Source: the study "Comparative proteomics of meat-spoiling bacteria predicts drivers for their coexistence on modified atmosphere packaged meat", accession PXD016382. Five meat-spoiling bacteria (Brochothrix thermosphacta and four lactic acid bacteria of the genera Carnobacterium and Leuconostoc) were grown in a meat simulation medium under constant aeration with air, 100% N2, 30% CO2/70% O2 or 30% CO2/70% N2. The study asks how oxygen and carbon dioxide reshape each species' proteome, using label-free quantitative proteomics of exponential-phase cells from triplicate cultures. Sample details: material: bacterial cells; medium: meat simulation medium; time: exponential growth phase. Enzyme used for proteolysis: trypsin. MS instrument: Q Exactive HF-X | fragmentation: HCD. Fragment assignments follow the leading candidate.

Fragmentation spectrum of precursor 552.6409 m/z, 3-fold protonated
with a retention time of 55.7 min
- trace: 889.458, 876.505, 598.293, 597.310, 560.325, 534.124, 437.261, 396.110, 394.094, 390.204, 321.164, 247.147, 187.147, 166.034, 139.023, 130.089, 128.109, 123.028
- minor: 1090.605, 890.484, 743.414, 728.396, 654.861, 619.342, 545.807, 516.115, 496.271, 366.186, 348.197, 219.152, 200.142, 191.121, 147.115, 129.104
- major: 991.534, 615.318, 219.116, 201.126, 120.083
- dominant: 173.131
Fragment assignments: 147.115 y1; 390.204 y3; 615.318 y5; 743.414 y6; 890.484 y7; 991.534 y8; 496.271 y8 2+; 1090.605 y9; 545.807 y9 2+; 619.342 y10 2+; 654.861 y11 2+; 728.396 y12 2+; 201.126 b2; 348.197 b3; 129.104 y1-H2O; 130.089 y1-NH3; 597.310 y5-H2O; 598.293 y5-NH3; 173.131 a2; 191.121 int FA-CO; 219.116 int FA; 219.152 int FV-CO; 247.147 int FV; 366.186 int FAF; 120.083 imm. F
Match: SLFAFVTFKPQNEK (0.99)
Mods: none; Elemental formula: C79H118N18O21; Calculated mass: 1654.8719 Da; Error: +17.5 ppm; Share of listed intensity explained: 89%; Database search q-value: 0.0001; Residues the ladder does not order: S1-L2, P10-Q11, N12-E13